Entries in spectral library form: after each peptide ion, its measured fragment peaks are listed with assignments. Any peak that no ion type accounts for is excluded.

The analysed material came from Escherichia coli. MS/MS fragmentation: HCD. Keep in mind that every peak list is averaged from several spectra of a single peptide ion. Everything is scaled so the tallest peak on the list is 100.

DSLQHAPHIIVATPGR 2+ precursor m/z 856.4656
	175.119 | 7 "y1"
	203.067 | 2 "b2"
	209.104 | 8 "internal HA"
	235.120 | 4 "internal PH"
	242.150 | 4 "internal LQ"
	266.125 | 3 "internal QH"
	298.140 | 8 "b3-H2O"
	312.166 | 4 "y3-NH3"
	329.193 | 13 "y3"
	430.241 | 5 "y4"
	444.210 | 6 "b4"
	501.280 | 10 "y5"
	530.818 | 4 "y10 2+"
	553.277 | 11 "a5"
	581.269 | 26 "b5"
	600.346 | 8 "y6"
	624.311 | 12 "a6"
	634.298 | 5 "b6-H2O"
	634.864 | 11 "y12 2+"
	652.305 | 41 "b6"
	690.385 | 6 "y13-NH3 2+"
	713.431 | 12 "y7"
	755.433 | 3 "y14 2+"
	798.951 | 7 "y15 2+"
	826.513 | 3 "y8"
	847.454 | 7 "precursor-H2O 2+"
	847.956 | 13 "precursor-NH3 2+"
	963.573 | 4 "y9"
	999.498 | 5 "b9"
	1060.627 | 100 "y10"
	1112.592 | 5 "b10"
	1131.662 | 29 "y11"
	1268.727 | 13 "y12"
P(correct): 99%

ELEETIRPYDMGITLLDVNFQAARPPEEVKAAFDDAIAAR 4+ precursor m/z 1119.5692
	443.246 | 13 "internal TLLD"
	501.313 | 43 "y5"
	574.799 | 17 "y11 2+"
	616.341 | 35 "y6"
	717.826 | 24 "b12 2+"
	731.361 | 18 "y7"
	774.369 | 16 "b13 2+"
	815.885 | 44 "b14-H2O 2+"
	824.892 | 32 "b14 2+"
	850.425 | 22 "y16 2+"
	853.428 | 17 "b7-H2O"
	871.443 | 41 "b7"
	872.434 | 27 "b15-H2O 2+"
	878.432 | 37 "y8"
	928.974 | 11 "b16-H2O 2+"
	949.463 | 43 "y9"
	999.513 | 29 "y19 2+"
	1020.504 | 62 "y10"
	1055.026 | 20 "y20-NH3 2+"
	1063.525 | 41 "y20 2+"
	1137.060 | 48 "y21 2+"
	1148.592 | 23 "y11"
	1185.570 | 18 "y22-NH3 2+"
	1194.079 | 91 "y22 2+"
	1243.600 | 42 "y23 2+"
	1246.588 | 34 "b10"
	1301.636 | 100 "b23-H2O 2+"
	1377.609 | 21 "b11"
	1434.621 | 54 "b12"
	1547.709 | 41 "b13"
	1631.731 | 20 "b14-NH3"
	1648.763 | 23 "b14"
	1699.816 | 17 "y16"
	1761.835 | 19 "b15"
P(correct): 99%